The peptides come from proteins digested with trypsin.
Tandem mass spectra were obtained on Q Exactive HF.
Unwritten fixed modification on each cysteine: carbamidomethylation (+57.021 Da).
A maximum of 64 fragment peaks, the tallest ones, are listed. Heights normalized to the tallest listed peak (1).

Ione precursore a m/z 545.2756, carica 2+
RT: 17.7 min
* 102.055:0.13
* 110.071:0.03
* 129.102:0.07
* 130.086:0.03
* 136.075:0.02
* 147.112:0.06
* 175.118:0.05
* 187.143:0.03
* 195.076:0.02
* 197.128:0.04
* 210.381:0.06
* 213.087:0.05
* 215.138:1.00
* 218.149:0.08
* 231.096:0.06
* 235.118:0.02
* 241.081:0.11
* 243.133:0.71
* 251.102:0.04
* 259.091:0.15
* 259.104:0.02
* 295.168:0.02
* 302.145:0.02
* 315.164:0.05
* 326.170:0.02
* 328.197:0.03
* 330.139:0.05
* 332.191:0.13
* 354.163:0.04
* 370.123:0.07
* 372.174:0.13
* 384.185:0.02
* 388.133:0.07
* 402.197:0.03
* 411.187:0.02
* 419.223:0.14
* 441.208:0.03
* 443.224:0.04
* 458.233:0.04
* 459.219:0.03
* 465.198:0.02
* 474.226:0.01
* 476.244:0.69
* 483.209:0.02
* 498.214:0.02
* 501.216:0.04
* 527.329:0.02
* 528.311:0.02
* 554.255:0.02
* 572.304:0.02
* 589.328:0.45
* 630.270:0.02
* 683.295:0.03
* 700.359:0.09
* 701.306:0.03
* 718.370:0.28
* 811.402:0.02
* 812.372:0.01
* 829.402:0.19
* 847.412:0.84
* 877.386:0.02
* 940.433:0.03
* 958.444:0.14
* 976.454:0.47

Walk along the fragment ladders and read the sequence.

A precursor at m/z 545.2756 with charge 2+ means a neutral mass of 1088.537 Da.

y ladder (C-terminus first), start = water + proton (19.018):
y1 147.112: +128.094 = K
y2 218.149: +71.037 = A
y3 332.191: +114.042 = N
y4 419.223: +87.032 = S
y5 476.244: +57.021 = G
y6 589.328: +113.084 = L/I
y7 718.370: +129.042 = E
y8 847.412: +129.042 = E
y9 976.454: +129.042 = E
Last y ion to whole peptide (MH+): 113.09 = L/I

Series: b; read from: N-terminus; start: a proton (1.007):
b2 243.133: +242.126 = possibly E + L/I, or K + N
b3 372.174: +129.041 = E
b4 501.216: +129.042 = E

The matched peptide reads IEEELGSNAK and has a calculated mass of 1088.535 Da. The steps do not tell L from I, so the letters chosen there are not shown by the ladders.

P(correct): 99%
Labelled peaks:
- 102.055: imm(E)
- 129.102: y1-18
- 130.086: y1-17
- 147.112: y1
- 215.138: a2
- 218.149: y2
- 231.096: int. EE-28
- 241.081: int. EE-18
- 243.133: b2
- 259.091: int. EE
- 259.104: int. GSN
- 295.168: y6^2
- 315.164: y3-17
- 330.139: int. GSNA
- 332.191: y3
- 354.163: b3-18
- 370.123: int. EEE-18
- 372.174: b3
- 388.133: int. EEE
- 402.197: y4-17
- 419.223: y4
- 458.233: y5-18
- 459.219: y5-17
- 476.244: y5
- 483.209: b4-18
- 501.216: b4
- 572.304: y6-17
- 589.328: y6
- 700.359: y7-18
- 718.370: y7
- 829.402: y8-18
- 847.412: y8
- 958.444: y9-18
- 976.454: y9